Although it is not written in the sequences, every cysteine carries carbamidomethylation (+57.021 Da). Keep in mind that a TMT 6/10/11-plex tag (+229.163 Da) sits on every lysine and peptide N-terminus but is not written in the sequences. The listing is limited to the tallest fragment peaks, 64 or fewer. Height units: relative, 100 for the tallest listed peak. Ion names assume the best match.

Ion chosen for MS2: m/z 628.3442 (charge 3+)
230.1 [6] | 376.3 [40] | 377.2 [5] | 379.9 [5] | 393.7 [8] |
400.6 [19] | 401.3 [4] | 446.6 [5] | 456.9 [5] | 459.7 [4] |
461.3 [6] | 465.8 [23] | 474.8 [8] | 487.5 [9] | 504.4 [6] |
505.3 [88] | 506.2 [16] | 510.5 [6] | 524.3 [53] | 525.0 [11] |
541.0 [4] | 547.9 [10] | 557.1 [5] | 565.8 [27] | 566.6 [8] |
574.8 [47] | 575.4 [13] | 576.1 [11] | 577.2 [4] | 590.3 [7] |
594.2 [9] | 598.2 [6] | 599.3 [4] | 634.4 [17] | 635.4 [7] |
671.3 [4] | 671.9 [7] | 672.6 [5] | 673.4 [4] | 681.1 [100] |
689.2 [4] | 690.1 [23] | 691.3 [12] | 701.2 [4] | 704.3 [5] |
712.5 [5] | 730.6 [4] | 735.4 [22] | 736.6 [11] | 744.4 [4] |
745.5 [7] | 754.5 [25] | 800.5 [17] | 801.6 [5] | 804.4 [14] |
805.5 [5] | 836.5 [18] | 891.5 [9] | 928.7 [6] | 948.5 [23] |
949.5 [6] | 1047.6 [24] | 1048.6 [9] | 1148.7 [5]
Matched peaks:
376.3  y1
505.3  y2
634.4  y3
735.4  y4
836.5  y5
590.3  b3
804.4  b5
891.5  b6
948.5  b7
474.8  b7++
1047.6  b8
524.3  b8++
1148.7  b9
574.8  b9++
690.1  b11++
754.5  b12++
465.8  b7-H2O++
565.8  b9-H2O++
681.1  b11-H2O++
745.5  b12-H2O++
377.2  y1 isotope
506.2  y2 isotope
635.4  y3 isotope
736.6  y4 isotope
805.5  b5 isotope
949.5  b7 isotope
1048.6  b8 isotope
Candidate: SCLTLSGVTTEEK
Estimated confidence: 99%
Other candidates: none
Modifications: only the fixed ones
Molecular formula: C74[13C]8H141N17[15N]2O28S
Monoisotopic mass: 1882.0123 Da
Precursor error: -0.8 ppm
Share of listed intensity explained: 72%
Cleavages seen: 9 of 12
Precursor neutral mass: 1882.011 Da
Residues whose order the peaks leave open: S1-L3, T4-L5

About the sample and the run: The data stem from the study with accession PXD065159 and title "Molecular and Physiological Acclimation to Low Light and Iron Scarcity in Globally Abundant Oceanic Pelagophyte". The material is from Pelagomonas calceolata. Sample details: strain: CCMP1756; material: cells; medium: Aquil synthetic seawater; mixed conditions: iron replete, deplete and resupply at high and low light, day and night, plus pooled reference; fraction: 9. Proteins were digested with trypsin. How were the spectra acquired? On LTQ Orbitrap Velos, using CID. Fragment masses are of low resolution, good to about 0.5 m/z.